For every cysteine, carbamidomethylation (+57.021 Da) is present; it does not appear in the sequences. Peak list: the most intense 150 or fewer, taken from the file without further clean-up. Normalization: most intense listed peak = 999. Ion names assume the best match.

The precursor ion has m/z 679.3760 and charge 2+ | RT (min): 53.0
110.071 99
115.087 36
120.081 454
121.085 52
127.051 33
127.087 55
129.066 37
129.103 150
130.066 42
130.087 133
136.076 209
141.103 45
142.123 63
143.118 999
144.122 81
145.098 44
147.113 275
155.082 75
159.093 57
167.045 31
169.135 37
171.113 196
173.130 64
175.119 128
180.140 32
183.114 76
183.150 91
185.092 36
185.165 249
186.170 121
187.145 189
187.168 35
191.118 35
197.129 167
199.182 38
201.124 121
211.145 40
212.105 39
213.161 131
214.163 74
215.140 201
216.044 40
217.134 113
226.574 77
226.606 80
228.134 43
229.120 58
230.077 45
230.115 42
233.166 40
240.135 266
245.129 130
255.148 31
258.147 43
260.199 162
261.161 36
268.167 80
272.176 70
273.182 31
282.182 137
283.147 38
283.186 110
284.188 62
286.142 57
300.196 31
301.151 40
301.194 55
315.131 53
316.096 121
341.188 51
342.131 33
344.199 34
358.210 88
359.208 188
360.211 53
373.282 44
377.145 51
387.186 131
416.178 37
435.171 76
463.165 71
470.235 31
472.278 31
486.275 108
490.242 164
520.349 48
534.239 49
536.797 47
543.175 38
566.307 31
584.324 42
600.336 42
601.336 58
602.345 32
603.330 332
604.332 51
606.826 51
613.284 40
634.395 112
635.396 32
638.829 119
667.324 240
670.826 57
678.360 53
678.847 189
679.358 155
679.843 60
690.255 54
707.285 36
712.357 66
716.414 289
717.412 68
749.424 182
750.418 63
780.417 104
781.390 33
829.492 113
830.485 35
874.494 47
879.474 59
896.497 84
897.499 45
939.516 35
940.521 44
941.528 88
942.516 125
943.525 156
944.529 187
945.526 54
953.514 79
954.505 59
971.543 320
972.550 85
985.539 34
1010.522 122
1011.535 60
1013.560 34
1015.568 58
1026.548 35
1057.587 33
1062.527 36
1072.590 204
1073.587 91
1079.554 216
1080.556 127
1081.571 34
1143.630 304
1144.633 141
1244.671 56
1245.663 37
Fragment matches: y1 (175.119) | a2 (187.145) | b2-H2O (197.129) | int. TAG-H2O (212.105) | b2 (215.140) | int. TAG (230.115) | y2-NH3 (245.129) | b3-H2O (268.167) | int. TAGA (301.151) | int. AGAD (315.131) | y3-H2O (341.188) | y3 (359.208) | y3 13C (360.211) | y4 (490.242) | y10++ (536.797) | y5 (603.330) | y5 13C (604.332) | y6 (716.414) | y6 13C (717.412) | y7 (829.492) | y8 (944.529) | y8 13C (945.526) | y9 (1015.568) | y10 (1072.590) | y10 13C (1073.587) | y11 (1143.630) | y11 13C (1144.633) | y12 (1244.671)
Leading candidate: ITAGADILLMPSR
Estimated confidence: highly likely, 90%
Modifications: none; Precursor error: -4.5 ppm; Bonds covered: 11 of 12; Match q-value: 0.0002; Residues whose order the peaks leave open: P11-S12

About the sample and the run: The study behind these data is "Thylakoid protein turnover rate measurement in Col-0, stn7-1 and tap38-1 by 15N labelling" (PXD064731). Species of origin: Arabidopsis thaliana. Conditions of this sample: strain: Col-0; genotype: wild type; treatment: 15N metabolic labelling. Digestion enzyme: trypsin. The mass spectrometer used was Orbitrap Exploris 240, with HCD as the fragmentation method.